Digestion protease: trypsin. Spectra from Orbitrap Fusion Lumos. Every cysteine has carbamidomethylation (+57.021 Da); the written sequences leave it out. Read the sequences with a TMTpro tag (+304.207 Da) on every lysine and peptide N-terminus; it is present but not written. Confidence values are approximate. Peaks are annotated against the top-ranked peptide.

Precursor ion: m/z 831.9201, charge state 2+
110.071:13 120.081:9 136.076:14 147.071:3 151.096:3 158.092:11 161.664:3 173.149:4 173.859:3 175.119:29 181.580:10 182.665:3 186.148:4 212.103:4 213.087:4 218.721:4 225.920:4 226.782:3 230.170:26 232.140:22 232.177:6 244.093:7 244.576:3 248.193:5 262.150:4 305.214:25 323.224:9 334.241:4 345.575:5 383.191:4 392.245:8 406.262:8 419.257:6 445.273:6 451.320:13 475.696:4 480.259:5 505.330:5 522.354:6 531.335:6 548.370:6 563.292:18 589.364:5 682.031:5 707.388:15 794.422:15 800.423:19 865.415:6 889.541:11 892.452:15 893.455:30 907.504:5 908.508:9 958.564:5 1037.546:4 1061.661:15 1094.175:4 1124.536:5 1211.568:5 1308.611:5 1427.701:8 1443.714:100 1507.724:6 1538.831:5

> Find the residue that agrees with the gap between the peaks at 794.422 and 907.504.
Observed 113.082, residue mass 113.084, matched to leucine or isoleucine (L/I).

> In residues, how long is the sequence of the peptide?
It contains 12 residues.

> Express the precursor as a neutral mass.
Evaluating 2 × (m/z − 1.00728) gives 1661.826 Da.

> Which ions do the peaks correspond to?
[(175.12, "y1"), (480.26, "y4"), (392.25, "b1"), (707.39, "b4"), (794.42, "b5"), (907.50, "b6"), (158.09, "y1-NH3"), (563.29, "y5-CH4SO"), (892.45, "y8-CH4SO"), (136.08, "imm Y"), (305.21, "whole tag")]

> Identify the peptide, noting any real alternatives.
SSLDSIEM(+15.99)AYAR
Certainty: 98%
Also possible: nothing close

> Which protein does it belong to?
Nuclear pore complex protein Nup93 (Nup93, Q8BJ71), residues 176 to 187.

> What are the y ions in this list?
y1 and y4.